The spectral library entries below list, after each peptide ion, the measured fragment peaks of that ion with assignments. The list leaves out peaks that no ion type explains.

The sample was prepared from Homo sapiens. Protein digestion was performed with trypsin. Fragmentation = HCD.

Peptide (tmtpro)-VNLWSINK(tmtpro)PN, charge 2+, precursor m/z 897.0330
```text
159.092:18 imm W
230.113:17 y2
305.215:100 tag ion
376.289:39 a1
404.284:75 b1
518.326:61 b2
603.415:23 a3
631.410:72 b3
662.418:18 y3
747.469:14 int. SINK(tmtpro)
759.435:14 y4-NH3
776.458:27 y4
782.479:31 b8 2+
789.497:23 a4
817.490:51 b4
886.515:20 b5-H2O
888.513:19 parent-NH3 2+
904.520:50 b5
976.576:20 y6
999.591:16 b6-H2O
1131.651:28 b7
```
P(correct): 0.99

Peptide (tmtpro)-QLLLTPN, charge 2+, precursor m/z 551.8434
```text
171.112:3 int. TP-CO
181.097:2 int. TP-H2O
199.107:3 int. TP
212.102:1 y2-H2O
213.087:19 y2-NH3
215.138:2 int. LT
230.113:100 y2
305.215:2 tag ion
331.161:7 y3
405.279:4 a1
426.235:1 y4-H2O
433.274:39 b1
518.363:7 a2
546.357:56 b2
631.446:9 a3
659.441:60 b3
744.530:4 a4
772.525:24 b4
845.577:2 a5
855.562:3 b5-H2O
873.572:5 b5
```
P(correct): 0.95